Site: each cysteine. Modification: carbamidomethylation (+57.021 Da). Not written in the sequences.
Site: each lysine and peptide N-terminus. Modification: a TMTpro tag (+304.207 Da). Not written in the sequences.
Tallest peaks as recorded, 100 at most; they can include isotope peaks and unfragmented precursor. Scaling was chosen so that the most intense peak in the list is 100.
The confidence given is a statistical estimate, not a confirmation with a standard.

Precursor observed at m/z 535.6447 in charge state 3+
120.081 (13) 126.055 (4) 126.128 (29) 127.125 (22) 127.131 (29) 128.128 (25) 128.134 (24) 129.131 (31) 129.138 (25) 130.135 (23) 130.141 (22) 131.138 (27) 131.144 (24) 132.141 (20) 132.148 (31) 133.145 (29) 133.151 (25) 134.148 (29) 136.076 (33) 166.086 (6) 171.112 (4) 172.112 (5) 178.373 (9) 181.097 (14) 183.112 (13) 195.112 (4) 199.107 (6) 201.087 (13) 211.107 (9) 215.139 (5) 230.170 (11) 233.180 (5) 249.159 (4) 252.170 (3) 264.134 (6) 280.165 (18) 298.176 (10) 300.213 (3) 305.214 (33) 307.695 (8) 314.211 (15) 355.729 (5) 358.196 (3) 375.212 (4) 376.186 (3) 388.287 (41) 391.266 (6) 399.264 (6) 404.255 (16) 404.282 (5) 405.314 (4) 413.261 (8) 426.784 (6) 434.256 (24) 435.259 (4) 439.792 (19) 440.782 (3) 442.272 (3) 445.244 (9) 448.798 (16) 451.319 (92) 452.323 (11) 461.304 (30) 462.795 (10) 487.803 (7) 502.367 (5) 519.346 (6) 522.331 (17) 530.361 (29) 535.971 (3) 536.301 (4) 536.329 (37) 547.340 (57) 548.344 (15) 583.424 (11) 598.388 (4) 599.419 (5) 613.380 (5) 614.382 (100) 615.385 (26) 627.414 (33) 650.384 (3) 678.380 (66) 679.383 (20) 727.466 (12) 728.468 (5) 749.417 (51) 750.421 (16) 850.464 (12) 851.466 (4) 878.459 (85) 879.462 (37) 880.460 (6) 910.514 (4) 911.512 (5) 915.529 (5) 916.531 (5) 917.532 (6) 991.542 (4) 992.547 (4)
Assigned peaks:
* 451.319 = y(1) +K
* 614.382 = y(2) +Y
* 307.695 = y(2) 2+
* 727.466 = y(3) +I
* 434.256 = b(1) +E
* 547.340 = b(2) +I
* 678.380 = b(3) +M
* 749.417 = b(4) +A
* 878.459 = b(5) +E
* 991.542 = b(6) +I
* 910.514 = y(5)-NH3
* 519.346 = a(2)
* 650.384 = a(3)
* 850.464 = a(5)
* 201.087 = int(AE)
* 136.076 = Y immonium
* 305.214 = whole tag
* 126.128 = tag reporter
* 127.125 = tag reporter
* 127.131 = tag reporter
* 128.128 = tag reporter
* 128.134 = tag reporter
* 129.131 = tag reporter
* 129.138 = tag reporter
* 130.135 = tag reporter
* 130.141 = tag reporter
* 131.138 = tag reporter
* 131.144 = tag reporter
* 132.141 = tag reporter
* 132.148 = tag reporter
* 133.145 = tag reporter
* 133.151 = tag reporter
* 134.148 = tag reporter
* 435.259 = b(1) M+1
* 452.323 = y(1) M+1
* 548.344 = b(2) M+1
* 615.385 = y(2) M+1
* 679.383 = b(3) M+1
* 728.468 = y(3) M+1
* 750.421 = b(4) M+1
* 851.466 = a(5) M+1
* 879.462 = b(5) M+1
* 880.460 = b(5) M+2
* 992.547 = b(6) M+1
Assignment: EIMAEIYK - very high, 99%
Modified residues: only the fixed ones
Calculated mass: 1603.9141 Da
Precursor error: -1.1 ppm
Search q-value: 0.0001
Species: Mus musculus
Order not shown by the fragments: none

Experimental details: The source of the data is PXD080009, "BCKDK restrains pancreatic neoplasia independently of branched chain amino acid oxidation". Material from Mus musculus was analysed. Experimental condition: material: pancreas tissue; extract: phosphopeptide enrichment (Fe-NTA). Protein cleavage by trypsin. The fragmentation method was HCD, and the measurements were made on Orbitrap Fusion Lumos.